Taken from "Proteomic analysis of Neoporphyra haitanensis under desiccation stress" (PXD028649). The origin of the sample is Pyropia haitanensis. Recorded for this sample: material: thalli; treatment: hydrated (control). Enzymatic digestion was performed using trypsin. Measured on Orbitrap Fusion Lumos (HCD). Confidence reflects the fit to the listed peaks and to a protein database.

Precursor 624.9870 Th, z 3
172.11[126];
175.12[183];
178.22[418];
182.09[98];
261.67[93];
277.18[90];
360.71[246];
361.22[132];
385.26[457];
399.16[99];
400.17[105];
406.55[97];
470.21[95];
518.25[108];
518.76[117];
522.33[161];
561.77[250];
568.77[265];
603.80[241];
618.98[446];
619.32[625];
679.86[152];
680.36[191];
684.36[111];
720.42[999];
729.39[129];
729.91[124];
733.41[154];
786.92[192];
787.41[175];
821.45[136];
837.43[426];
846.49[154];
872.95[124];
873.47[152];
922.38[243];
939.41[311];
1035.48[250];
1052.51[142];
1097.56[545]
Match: QATDVATTELTPTHPIR + a sodium ion in place of a proton (+21.982 Da) (site open) - very likely, 90%
Observed mass: 1871.939 Da
Peak assignments:
y6+: 720.42
y3+: 385.26
prec-H2O+++: 618.98
y15++: 837.43
b9+: 939.41
b10-NH3+: 1035.48
y6++: 360.71
b9-NH3+: 922.38
y14++: 786.92
y1+: 175.12
y12++: 679.86
b10+: 1052.51
y7+: 821.45
y13++: 729.39
a2+: 172.11
y16++: 872.95
b2-H2O+: 182.09
y4++: 261.67